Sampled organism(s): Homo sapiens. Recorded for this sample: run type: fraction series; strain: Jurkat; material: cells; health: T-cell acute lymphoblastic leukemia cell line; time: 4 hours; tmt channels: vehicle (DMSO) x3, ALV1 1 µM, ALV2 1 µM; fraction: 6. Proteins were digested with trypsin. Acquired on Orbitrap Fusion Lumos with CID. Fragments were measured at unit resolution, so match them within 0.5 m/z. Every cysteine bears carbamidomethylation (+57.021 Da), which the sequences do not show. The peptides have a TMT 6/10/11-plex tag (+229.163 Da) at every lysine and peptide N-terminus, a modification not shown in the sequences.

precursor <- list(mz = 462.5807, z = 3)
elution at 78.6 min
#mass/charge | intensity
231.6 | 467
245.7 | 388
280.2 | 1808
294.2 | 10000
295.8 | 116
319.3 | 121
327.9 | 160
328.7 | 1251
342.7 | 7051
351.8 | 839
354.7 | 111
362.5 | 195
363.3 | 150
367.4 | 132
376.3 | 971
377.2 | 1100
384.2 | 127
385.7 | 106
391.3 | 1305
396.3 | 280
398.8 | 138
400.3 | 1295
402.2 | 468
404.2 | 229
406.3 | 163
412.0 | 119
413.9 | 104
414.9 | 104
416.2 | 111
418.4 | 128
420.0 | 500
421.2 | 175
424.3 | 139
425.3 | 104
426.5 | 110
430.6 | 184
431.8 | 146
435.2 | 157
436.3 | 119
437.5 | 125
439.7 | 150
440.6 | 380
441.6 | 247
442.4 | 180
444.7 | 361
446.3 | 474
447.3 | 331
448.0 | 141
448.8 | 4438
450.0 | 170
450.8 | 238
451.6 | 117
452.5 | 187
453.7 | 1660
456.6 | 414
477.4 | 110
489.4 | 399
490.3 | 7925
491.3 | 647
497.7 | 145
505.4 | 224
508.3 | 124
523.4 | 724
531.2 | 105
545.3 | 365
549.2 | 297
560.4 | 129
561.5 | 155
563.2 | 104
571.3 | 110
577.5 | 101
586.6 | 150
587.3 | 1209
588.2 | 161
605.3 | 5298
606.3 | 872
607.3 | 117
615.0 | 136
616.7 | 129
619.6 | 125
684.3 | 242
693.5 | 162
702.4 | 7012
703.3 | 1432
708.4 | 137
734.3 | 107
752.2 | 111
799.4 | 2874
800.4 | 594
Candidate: M[+15.9949]LPPPPM[+15.9949]WR
Estimated confidence: near certain
Formula: C61[13C]4H101N14[15N]O14S2; Mass error: +0.3 ppm; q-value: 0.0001; Observed mass: 1384.720 Da
Fragment ions: b3++ or y4-H2O++ at 294.2, b4++ at 342.7, y5++ at 351.8, b1+ at 377.2, b5++ at 391.3, y6++ at 400.3, y7++ at 448.8, b2+ at 490.3, b2+ 13C at 491.3, y8++ at 505.4, b3+ at 587.3, b3+ 13C at 588.2, y4+ at 605.3, y4+ 13C at 606.3, b4+ at 684.3, y5+ at 702.4, y5+ 13C at 703.3, y6+ at 799.4, y6+ 13C at 800.4